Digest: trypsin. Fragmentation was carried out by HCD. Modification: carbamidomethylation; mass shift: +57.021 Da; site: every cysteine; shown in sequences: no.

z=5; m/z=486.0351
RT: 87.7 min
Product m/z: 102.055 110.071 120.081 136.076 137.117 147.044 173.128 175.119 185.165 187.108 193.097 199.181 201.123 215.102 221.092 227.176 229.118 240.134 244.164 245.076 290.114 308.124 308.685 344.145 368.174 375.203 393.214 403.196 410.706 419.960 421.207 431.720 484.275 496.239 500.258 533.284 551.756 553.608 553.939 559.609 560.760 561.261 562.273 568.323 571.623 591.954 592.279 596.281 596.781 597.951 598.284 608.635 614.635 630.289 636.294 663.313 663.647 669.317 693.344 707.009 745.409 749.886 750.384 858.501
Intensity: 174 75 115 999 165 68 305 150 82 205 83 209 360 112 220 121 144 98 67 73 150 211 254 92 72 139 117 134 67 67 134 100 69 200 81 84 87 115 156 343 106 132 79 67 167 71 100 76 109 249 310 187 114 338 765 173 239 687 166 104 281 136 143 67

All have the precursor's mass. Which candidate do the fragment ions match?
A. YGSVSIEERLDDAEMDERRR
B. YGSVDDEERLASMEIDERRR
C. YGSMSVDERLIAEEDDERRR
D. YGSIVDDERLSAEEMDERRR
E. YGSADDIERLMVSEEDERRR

The answer is D, YGSIVDDERLSAEEMDERRR. Counting the matched b and y ions gives 8 for A, 6 for B, 6 for C, 15 for D and 7 for E.

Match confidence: 99%
What each peak is: 102.055: imm. E | 136.076: imm. Y | 173.128: internal-SI-CO | 175.119: y1+ | 187.108: internal-VD-CO | 193.097: a2+ | 201.123: internal-SI | 215.102: internal-VD | 221.092: b2+ | 244.164: y3++ | 245.076: internal-DE | 290.114: b3-H2O+ | 308.124: b3+ | 308.685: y4++ | 393.214: a4+ | 403.196: b4-H2O+ | 421.207: b4+ | 431.720: y6++ | 496.239: y7++ | 551.756: y8-H2O++ | 559.609: y13+++ | 560.760: y8++ | 561.261: y8++ 13C | 596.281: y9++ | 596.781: y9++ 13C | 597.951: y14+++ | 598.284: y14+++ 13C | 636.294: y15+++ | 669.317: y16+++ | 707.009: y17+++